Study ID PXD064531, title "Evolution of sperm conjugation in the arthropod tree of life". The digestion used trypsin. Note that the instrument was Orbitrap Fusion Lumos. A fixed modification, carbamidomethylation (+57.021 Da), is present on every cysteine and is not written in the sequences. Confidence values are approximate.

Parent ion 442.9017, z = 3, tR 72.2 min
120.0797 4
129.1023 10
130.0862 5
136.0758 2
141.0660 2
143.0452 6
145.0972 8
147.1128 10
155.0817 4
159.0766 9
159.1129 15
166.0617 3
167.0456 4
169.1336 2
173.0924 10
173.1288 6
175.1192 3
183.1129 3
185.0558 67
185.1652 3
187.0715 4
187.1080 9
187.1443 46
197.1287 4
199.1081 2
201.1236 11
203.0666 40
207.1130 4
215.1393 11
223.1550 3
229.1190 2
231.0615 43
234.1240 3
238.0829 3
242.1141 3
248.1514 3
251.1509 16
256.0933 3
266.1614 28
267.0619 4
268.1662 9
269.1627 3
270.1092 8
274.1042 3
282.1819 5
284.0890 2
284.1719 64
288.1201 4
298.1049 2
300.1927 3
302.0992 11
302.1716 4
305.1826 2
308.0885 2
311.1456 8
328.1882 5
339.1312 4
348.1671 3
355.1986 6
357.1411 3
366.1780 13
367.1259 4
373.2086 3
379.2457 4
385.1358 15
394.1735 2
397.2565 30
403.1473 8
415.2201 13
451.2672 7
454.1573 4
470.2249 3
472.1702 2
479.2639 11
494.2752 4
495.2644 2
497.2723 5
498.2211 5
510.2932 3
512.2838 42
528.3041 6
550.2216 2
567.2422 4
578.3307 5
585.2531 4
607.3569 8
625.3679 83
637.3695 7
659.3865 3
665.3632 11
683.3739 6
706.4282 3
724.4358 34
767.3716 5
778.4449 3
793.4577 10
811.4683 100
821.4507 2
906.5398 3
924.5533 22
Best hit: DDATLSVLDIHK (confidence 99%)
Matched intensity: 77%; Cleavages seen: 10 of 11; Protein: Metalloendopeptidase (g.8024, A0A1B6H1X1); Order not fixed by the main ion series: none
Fragment annotation: y1-H2O = 129.1023; y1-NH3 = 130.0862; AT-CO internal = 145.0972; y1 = 147.1128; AT-H2O internal = 155.0817; DA-CO internal = 159.0766; SV-CO internal = 159.1129; AT internal = 173.0924; LS-CO internal = 173.1288; LS-H2O internal = 183.1129; DA internal = 187.0715; SV internal = 187.1080; TL-CO internal = 187.1443; TL-H2O internal = 197.1287; LS internal = 201.1236; a2 = 203.0666; TL internal = 215.1393; IH-CO internal = 223.1550; LD internal = 229.1190; b2 = 231.0615; IH internal = 251.1509; y2-H2O = 266.1614; DAT-H2O internal = 270.1092; a3 = 274.1042; LSV-H2O internal = 282.1819; b3-H2O = 284.0890; y2 = 284.1719; DAT internal = 288.1201; LSV internal = 300.1927; b3 = 302.0992; TLS internal = 302.1716; VLD internal = 328.1882; DIH internal = 366.1780; ATLS internal = 373.2086; y3-H2O = 379.2457; b4-H2O = 385.1358; y3 = 397.2565; b4 = 403.1473; SVLD internal = 415.2201; LDIH internal = 479.2639; y4-H2O = 494.2752; b5-H2O = 498.2211; y4 = 512.2838; b6-H2O = 585.2531; y5-H2O = 607.3569; y5 = 625.3679; y6-H2O = 706.4282; y6 = 724.4358; y7-H2O = 793.4577; y7 = 811.4683; y8-H2O = 906.5398; y8 = 924.5533